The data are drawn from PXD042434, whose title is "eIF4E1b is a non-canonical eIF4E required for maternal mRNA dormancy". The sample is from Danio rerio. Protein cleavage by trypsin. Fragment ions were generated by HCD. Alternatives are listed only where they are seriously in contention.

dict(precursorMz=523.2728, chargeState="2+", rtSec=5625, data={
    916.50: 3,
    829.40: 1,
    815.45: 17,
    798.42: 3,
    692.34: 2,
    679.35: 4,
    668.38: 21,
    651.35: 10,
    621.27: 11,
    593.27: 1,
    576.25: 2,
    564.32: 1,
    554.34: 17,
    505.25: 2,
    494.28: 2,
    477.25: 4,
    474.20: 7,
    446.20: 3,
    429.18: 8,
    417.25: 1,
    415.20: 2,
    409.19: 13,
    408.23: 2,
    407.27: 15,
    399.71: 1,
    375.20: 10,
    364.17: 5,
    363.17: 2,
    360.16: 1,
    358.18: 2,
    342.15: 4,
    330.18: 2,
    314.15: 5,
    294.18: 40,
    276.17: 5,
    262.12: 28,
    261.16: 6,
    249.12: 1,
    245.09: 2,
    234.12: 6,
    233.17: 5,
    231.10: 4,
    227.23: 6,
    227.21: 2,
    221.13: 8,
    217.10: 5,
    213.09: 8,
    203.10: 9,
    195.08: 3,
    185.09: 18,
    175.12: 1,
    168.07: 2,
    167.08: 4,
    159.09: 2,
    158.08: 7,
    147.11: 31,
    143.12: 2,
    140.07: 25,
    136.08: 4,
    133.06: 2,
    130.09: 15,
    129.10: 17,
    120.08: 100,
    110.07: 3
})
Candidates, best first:
* ETFNFLFK, probability 0.99
Chemical formula: C52H72N10O13
Calculated monoisotopic mass: 1044.5280 Da
Explained intensity: 75%
Bonds covered: 7 of 7
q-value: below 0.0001
Protein: Tudor domain-containing 6-like isoform X1 (tdrd6b, A0AC58HQ71)
Position in protein: 1440-1447
Protein's organism: Danio rerio
Order not shown by the fragments: none
Interpreted peaks: 147.11: y1 | 294.18: y2 | 407.27: y3 | 554.34: y4 | 668.38: y5 | 815.45: y6 | 408.23: y6(2+) | 916.50: y7 | 231.10: b2 | 129.10: y1-18 | 130.09: y1-17 | 276.17: y2-18 | 651.35: y5-17 | 798.42: y6-17 | 399.71: y6-17(2+) | 213.09: b2-18 | 360.16: b3-18 | 474.20: b4-18 | 621.27: b5-18 | 203.10: a2 | 221.13: internal-TF-28 | 233.17: internal-FL-28 | 234.12: internal-FN-28 | 249.12: internal-TF | 261.16: internal-FL | 262.12: internal-FN | 363.17: internal-TFN | 375.20: internal-NFL | 409.19: internal-FNF | 120.08: immonium F